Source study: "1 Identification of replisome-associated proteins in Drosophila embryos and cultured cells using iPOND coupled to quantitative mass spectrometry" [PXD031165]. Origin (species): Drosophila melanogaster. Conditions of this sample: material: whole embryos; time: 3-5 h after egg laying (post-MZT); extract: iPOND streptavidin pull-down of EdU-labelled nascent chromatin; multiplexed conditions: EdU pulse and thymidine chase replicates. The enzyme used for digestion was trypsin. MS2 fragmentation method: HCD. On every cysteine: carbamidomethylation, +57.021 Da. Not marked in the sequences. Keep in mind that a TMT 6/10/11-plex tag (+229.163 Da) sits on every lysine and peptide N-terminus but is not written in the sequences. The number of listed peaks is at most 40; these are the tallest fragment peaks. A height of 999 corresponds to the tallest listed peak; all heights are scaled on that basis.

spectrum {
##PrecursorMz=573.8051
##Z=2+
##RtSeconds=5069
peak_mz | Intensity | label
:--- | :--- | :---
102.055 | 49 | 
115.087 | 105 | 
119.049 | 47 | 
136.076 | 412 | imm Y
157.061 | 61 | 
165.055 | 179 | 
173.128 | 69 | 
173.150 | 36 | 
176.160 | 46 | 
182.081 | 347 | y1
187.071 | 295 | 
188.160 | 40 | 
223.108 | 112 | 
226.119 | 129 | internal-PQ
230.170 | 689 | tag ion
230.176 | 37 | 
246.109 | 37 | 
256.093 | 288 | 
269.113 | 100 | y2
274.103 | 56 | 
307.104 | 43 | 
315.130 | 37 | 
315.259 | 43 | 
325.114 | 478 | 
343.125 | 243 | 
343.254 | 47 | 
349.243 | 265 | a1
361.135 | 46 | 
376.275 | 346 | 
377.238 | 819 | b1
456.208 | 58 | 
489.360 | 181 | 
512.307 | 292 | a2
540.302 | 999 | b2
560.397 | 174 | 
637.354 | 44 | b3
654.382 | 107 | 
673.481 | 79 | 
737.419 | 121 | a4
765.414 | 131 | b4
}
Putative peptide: FYPQLSY (0.98)
PTMs: only the fixed ones
Elemental formula: C54[13C]4H80N9[15N]O14
Calculated monoisotopic mass: 1145.5960 Da
Explained intensity: 57%
Cleavages seen: 6 of 6
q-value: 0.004
Precursor neutral mass: 1145.596 Da
Termini: one end was not made by the enzyme
Residues the ladder does not order: none